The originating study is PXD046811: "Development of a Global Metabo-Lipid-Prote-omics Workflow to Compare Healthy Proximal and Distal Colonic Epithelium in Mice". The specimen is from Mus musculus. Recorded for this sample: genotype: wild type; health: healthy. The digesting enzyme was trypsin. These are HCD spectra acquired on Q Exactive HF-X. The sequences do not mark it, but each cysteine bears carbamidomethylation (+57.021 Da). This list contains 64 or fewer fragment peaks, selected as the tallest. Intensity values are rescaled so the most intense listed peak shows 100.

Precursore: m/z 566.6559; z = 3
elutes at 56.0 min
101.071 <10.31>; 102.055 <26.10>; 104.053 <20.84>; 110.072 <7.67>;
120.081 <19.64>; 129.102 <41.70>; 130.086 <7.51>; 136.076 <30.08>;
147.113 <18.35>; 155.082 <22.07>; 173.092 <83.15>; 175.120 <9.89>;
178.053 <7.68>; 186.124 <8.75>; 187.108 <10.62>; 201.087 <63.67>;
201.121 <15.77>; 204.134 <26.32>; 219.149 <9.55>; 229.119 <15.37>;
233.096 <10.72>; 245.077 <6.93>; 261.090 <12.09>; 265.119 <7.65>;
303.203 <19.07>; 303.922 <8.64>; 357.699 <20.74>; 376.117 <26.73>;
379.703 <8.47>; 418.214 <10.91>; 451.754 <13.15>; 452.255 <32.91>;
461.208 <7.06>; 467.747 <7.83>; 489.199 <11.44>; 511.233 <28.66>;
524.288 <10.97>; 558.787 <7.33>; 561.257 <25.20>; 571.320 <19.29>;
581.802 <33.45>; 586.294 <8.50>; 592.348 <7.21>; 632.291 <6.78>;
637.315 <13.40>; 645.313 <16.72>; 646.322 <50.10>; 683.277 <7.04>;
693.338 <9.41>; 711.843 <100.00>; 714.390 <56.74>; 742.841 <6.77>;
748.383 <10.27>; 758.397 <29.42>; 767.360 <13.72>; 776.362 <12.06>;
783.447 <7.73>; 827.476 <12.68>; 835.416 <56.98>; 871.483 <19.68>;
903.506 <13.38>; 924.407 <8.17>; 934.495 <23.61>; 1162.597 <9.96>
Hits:
1. RAGVTCIILPAENRK [0.90]
Molecular formula: C72H128N24O21S | Theoretical neutral mass: 1696.9407 Da | Intensity explained: 20% | Backbone bonds with an ion: 5 of 14 | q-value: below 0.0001 | From protein: Lon protease homolog, mitochondrial (Lonp1, Q8CGK3) | Measured neutral mass: 1696.946 Da | Stretches of unproven order: R1-C6, P10-R14
Annotated peaks: 102.055 imm(E); 129.102 y1-H2O; 130.086 y1-NH3; 147.113 y1; 357.699 y6++; 379.703 b7++; 645.313 b6; 714.390 y6; 758.397 b7; 827.476 y7; 871.483 b8